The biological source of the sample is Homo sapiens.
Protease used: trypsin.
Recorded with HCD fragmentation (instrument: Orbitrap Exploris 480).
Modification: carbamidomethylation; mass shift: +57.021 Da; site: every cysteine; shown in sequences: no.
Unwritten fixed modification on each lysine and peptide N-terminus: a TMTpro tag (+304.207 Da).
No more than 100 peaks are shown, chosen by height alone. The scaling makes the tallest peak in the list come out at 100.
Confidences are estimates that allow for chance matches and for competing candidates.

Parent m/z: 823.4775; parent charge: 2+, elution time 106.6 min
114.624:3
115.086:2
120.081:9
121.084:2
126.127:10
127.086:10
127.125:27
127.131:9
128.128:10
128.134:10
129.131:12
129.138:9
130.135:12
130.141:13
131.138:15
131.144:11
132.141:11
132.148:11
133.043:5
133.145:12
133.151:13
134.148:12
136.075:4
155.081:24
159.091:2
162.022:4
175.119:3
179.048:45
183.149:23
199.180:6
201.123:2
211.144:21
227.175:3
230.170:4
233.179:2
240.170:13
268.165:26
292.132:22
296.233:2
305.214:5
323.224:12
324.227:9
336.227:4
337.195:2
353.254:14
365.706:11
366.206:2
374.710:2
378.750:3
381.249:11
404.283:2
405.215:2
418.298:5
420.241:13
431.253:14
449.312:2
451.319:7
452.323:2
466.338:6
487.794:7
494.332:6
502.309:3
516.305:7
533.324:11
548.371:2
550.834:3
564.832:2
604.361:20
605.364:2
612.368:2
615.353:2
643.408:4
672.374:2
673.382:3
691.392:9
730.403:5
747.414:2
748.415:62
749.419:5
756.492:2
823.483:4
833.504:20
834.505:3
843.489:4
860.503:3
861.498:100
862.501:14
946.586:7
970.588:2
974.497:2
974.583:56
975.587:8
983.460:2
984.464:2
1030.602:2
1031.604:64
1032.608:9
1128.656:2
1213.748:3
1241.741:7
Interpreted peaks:
b6	861.50
b8	1031.60
b5	748.42
b7	974.58
y1	179.05
reporter ion	127.13
internal IGP	268.17
internal GP	155.08
internal PL-CO	183.15
y2	292.13
internal PL	211.14
a6	833.50
b3	604.36
reporter ion	131.14
b6 iso1	862.50
reporter ion	130.14
reporter ion	133.15
b1	420.24
reporter ion	130.14
reporter ion	129.13
reporter ion	134.15
reporter ion	133.15
reporter ion	131.14
reporter ion	132.14
reporter ion	132.15
b2	533.32
internal LIGP	381.25
reporter ion	128.13
internal GP-CO	127.09
reporter ion	126.13
reporter ion	128.13
b8 iso1	1032.61
b4	691.39
reporter ion	127.13
internal PLI	324.23
reporter ion	129.14
b7 iso1	975.59
b10	1241.74
a7	946.59
internal LI-CO	199.18
b5 iso1	749.42
b5-H2O	730.40
imm. C(cam)	133.04
intact tag	305.21
precursor(2+)	823.48
b6-H2O	843.49
b4-H2O	673.38
a10	1213.75
internal LI	227.18
a6 iso1	834.51
y5	615.35
b3 iso1	605.36
y6	672.37
y3	405.22
b9	1128.66
Putative peptide: DIASGLIGPLIIC (0.98)
Molecular formula: C68[13C]7H129N15[15N]2O21S; Precursor mass error: -2.5 ppm; Intensity explained: 81%; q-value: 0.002; Precursor neutral mass: 1644.940 Da; Order not shown by the fragments: none